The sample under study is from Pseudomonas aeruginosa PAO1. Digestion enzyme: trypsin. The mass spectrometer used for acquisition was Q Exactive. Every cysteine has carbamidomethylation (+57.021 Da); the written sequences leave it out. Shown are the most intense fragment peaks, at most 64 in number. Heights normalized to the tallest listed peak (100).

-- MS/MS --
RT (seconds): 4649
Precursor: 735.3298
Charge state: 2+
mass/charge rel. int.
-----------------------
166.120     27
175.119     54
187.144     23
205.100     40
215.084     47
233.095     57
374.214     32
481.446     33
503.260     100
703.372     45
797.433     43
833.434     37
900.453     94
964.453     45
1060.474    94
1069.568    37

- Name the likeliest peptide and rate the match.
  MTICNM(+15.99)SIEAGAR
Confidence: 0.99

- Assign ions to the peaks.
  175.119 → y1+
374.214 → y4+
503.260 → y5+
703.372 → y7+
964.453 → y9+
233.095 → b2+
900.453 → y9-CH4SO+
215.084 → b2-H2O+
205.100 → a2+

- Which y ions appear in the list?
  y1, y4, y5, y7 and y9.